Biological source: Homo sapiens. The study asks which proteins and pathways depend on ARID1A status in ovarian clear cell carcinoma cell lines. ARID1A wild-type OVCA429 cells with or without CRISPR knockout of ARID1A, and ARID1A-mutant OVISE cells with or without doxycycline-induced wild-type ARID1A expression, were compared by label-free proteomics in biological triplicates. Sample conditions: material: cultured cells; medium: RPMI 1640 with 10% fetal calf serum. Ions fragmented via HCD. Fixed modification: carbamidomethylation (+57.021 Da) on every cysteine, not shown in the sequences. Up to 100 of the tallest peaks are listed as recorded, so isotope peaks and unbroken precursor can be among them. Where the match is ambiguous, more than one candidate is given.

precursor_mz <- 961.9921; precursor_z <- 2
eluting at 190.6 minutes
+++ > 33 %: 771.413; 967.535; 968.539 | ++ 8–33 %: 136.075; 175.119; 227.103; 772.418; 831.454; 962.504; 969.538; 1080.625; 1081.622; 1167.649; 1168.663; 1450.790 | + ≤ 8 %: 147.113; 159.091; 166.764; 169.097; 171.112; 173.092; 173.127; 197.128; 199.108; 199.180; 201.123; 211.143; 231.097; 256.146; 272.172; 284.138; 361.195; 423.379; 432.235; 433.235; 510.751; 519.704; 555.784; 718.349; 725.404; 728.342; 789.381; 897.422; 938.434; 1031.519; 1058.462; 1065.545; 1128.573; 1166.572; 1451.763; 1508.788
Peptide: TAAGDGPWSLPVPLEAWR, secure, 99%
Modified residues: none
Calculated mass: 1921.9686 Da
Precursor mass error: +0.5 ppm
Matched intensity: 67%
Bond coverage: 9 of 17
Residues the ladder does not order: T1-A2, A3-G6, P7-W8, P11-V12, P13-E15
Peak identities: 159.091 = W immonium, 173.092 = b(2), 173.127 = SL-CO internal, 175.119 = y(1), 197.128 = PV internal, 201.123 = SL internal, 211.143 = LP internal, 256.146 = PW-CO internal, 284.138 = PW internal, 361.195 = y(2), 432.235 = y(3), 771.413 = y(6), 772.418 = y(6) 13C, 938.434 = b(10)-H2O, 967.535 = y(8), 968.539 = y(8) 13C, 969.538 = y(8) 13C2, 1080.625 = y(9), 1081.622 = y(9) 13C, 1167.649 = y(10), 1450.790 = y(12)